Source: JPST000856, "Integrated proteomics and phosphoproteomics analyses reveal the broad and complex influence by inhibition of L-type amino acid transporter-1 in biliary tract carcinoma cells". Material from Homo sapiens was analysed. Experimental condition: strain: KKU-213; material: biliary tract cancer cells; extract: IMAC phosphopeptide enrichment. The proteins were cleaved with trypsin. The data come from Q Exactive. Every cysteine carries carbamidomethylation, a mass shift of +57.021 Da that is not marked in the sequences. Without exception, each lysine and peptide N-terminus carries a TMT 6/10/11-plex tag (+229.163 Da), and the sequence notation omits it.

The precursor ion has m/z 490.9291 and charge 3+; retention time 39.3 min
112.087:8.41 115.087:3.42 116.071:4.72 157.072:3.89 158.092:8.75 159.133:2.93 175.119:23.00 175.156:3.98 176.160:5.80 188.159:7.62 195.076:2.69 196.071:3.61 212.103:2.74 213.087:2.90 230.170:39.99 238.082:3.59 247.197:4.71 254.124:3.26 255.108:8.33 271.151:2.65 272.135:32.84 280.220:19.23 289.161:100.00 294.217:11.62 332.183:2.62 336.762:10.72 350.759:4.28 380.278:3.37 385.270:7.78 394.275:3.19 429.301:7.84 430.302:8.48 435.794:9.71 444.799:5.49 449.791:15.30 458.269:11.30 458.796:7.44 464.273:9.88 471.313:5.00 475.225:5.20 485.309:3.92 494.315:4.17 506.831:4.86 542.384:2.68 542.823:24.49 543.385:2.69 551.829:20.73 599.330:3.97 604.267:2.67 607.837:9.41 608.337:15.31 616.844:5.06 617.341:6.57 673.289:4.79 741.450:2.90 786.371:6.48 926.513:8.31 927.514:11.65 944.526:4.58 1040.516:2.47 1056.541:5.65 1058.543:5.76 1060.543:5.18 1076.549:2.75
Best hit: KLS(ph)EADNR (near certain)
Protein: Translocon-associated protein subunit gamma (SSR3, Q9UNL2) | Neutral mass: 1469.765 Da | Stretches of unproven order: A5-D6
Assignments:
112.087:8.41[Imm-R-17] 115.087:3.42[?] 116.071:4.72[?] 157.072:3.89[?] 158.092:8.75[y1-17] 159.133:2.93[?] 175.119:23.00[y1] 175.156:3.98[?] 176.160:5.80[?] 188.159:7.62[?] 195.076:2.69[?] 196.071:3.61[?] 212.103:2.74[?] 213.087:2.90[?] 230.170:39.99[whole tag] 238.082:3.59[?] 247.197:4.71[?] 254.124:3.26[?] 255.108:8.33[?] 271.151:2.65[y2-18] 272.135:32.84[y2-17] 280.220:19.23[?] 289.161:100.00[y2] 294.217:11.62[b1^2] 332.183:2.62[?] 336.762:10.72[?] 350.759:4.28[b2^2] 380.278:3.37[?] 385.270:7.78[b3-98^2] 394.275:3.19[?] 429.301:7.84[?] 430.302:8.48[?] 435.794:9.71[?] 444.799:5.49[?] 449.791:15.30[b4-98^2] 458.269:11.30[parent-98^3] 458.796:7.44[?] 464.273:9.88[?] 471.313:5.00[?] 475.225:5.20[y4] 485.309:3.92[b5-98^2] 494.315:4.17[?] 506.831:4.86[?] 542.384:2.68[?] 542.823:24.49[b6-98^2] 543.385:2.69[?] 551.829:20.73[?] 599.330:3.97[?] 604.267:2.67[y5] 607.837:9.41[?] 608.337:15.31[?] 616.844:5.06[?] 617.341:6.57[?] 673.289:4.79[y6-98] 741.450:2.90[?] 786.371:6.48[y7-98] 926.513:8.31[?] 927.514:11.65[?] 944.526:4.58[?] 1040.516:2.47[?] 1056.541:5.65[?] 1058.543:5.76[?] 1060.543:5.18[?] 1076.549:2.75[?]